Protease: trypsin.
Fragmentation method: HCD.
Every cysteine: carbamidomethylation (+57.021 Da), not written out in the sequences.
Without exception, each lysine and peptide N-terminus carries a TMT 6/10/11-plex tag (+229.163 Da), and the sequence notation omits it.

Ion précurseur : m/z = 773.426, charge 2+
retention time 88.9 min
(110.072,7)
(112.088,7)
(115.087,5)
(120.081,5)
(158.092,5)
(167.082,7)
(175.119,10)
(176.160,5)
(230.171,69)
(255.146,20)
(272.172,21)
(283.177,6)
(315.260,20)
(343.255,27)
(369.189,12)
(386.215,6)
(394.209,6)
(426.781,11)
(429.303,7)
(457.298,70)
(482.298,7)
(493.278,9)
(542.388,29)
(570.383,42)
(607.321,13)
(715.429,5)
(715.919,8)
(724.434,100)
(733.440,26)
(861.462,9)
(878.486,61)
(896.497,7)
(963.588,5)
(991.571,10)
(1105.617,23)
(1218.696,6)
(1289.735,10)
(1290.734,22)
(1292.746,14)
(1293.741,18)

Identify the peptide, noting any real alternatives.
LNIPVS(+79.97)QVNPR
Assignment confidence: almost certain, 99%
Competing matches: none found

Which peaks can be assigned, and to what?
{"Imm-R-NH3": 112.09, "y1-NH3": 158.09, "y1": 175.12, "cleaved tag": 230.17, "y2-NH3": 255.15, "y2": 272.17, "a1": 315.26, "b1": 343.26, "y3-NH3": 369.19, "y3": 386.22, "a2": 429.30, "b2": 457.30, "a3": 542.39, "b3": 570.38, "prec-H3PO4^2": 724.43, "y8-H3PO4": 878.49, "b7-H3PO4": 963.59, "y9-H3PO4": 991.57, "y10-H3PO4": 1105.62}

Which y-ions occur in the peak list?
y1, y2 and y3.

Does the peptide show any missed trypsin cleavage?
Missed sites: 0.

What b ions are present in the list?
b1, b2 and b3.